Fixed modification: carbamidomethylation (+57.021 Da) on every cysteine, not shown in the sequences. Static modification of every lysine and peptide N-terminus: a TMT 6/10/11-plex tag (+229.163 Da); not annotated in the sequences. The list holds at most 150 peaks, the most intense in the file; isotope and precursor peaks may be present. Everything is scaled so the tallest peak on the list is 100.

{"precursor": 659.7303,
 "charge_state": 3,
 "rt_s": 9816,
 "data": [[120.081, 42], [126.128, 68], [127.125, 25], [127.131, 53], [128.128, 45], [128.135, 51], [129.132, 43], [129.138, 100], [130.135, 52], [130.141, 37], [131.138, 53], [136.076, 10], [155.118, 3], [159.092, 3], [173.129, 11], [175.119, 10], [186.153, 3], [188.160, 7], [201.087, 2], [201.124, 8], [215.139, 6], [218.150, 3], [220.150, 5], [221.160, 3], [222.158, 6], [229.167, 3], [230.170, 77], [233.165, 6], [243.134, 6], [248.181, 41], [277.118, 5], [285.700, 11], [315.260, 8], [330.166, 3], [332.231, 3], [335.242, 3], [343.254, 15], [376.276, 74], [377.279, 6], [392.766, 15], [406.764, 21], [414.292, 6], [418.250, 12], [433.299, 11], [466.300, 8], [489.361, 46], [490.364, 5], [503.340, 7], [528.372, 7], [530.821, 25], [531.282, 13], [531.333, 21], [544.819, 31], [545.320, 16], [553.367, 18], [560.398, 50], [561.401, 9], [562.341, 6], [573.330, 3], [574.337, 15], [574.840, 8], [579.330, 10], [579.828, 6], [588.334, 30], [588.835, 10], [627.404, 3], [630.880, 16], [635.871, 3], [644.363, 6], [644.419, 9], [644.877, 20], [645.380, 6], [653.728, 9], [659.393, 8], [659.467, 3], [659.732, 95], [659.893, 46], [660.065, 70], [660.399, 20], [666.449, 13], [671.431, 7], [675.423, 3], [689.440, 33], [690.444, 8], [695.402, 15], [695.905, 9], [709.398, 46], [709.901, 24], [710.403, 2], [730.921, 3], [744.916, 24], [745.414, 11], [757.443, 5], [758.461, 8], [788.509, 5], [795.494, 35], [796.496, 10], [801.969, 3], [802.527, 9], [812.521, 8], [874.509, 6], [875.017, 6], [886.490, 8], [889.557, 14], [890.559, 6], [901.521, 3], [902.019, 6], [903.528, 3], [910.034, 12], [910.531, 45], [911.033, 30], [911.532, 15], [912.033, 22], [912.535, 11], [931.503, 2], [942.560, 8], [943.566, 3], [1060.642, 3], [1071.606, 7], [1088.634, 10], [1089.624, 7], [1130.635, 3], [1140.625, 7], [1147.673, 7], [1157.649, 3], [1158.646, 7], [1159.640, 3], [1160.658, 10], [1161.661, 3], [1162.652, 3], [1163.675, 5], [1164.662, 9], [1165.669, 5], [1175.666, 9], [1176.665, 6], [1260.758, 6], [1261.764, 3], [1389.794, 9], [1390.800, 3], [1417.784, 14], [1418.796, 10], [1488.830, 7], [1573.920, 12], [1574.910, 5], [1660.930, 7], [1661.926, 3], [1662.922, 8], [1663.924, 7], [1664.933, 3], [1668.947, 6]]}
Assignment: LARLEFESLEALK
Reliability: firm, 99%
Lower-ranked matches: -
PTMs: only the fixed ones | Formula: C85[13C]8H155N19[15N]2O25 | Monoisotopic mass: 1976.1712 Da | Mass error: -1.1 ppm | Bond coverage: 10 of 12 | From protein: Anoctamin-10 (ANO10, Q9NW15) | Species: Homo sapiens | Observed mass: 1976.169 Da | Order not shown by the fragments: L4-E5, F6-E7
Explained peaks: 120.08 imm F, 126.13 tag reporter, 127.13 tag reporter, 127.13 tag reporter, 128.13 tag reporter, 128.14 tag reporter, 129.13 tag reporter, 129.14 tag reporter, 130.14 tag reporter, 130.14 tag reporter, 131.14 tag reporter, 173.13 SL-CO internal, 201.09 EA internal, 201.12 SL internal, 215.14 LE-CO internal, 230.17 cleaved tag, 243.13 LE internal, 277.12 EF internal, 285.70 b_3++, 315.26 a_1, 330.17 ESL internal, 343.25 b_1, 376.28 y_1, 377.28 y_1 M+1, 406.76 b_5++, 414.29 b_2, 489.36 y_2, 490.36 y_2 M+1, 544.82 b_7++, 545.32 b_7++ M+1, 553.37 b_3-NH3, 560.40 y_3, 561.40 y_3 M+1, 574.34 y_8-H2O++, 574.84 y_8-H2O++ M+1, 579.33 b_8-H2O++, 579.83 b_8-H2O++ M+1, 588.33 b_8++, 588.84 b_8++ M+1, 635.87 b_9-H2O++, 644.88 b_9++, 645.38 b_9++ M+1, 653.73 prec-H2O+++, 659.73 prec+++, 660.07 prec+++ M+1, 660.40 prec+++ M+2, 666.45 b_4-NH3, 671.43 y_4-H2O, 689.44 y_4, 690.44 y_4 M+1, 695.40 y_10-H2O++, 695.91 y_10-H2O++ M+1, 709.40 b_10++, 709.90 b_10++ M+1, 710.40 b_10++ M+2, 744.92 b_11++, 745.41 b_11++ M+1, 795.49 b_5-NH3, 796.50 b_5-NH3 M+1, 802.53 y_5, 812.52 b_5, 889.56 y_6, 890.56 y_6 M+1, 942.56 b_6-NH3, 943.57 b_6-NH3 M+1, 1060.64 a_7, 1071.61 b_7-NH3, 1088.63 b_7, 1147.67 a_8, 1157.65 b_8-H2O, 1158.65 b_8-NH3, 1159.64 b_8-NH3 M+1, 1175.67 b_8, 1176.67 b_8 M+1, 1389.79 y_10-H2O, 1390.80 y_10-H2O M+1, 1417.78 b_10, 1418.80 b_10 M+1, 1488.83 b_11

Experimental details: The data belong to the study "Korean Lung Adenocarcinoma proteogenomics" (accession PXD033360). organism=Homo sapiens. Recorded for this sample: material: lung tissue; clinical group: never-smoker lung adenocarcinoma without EGFR or ALK alteration; extract: tryptic peptides, high-pH reversed-phase fraction, global proteome; fraction: 9. Enzymatic digestion was performed using trypsin. Setup: Q Exactive, HCD.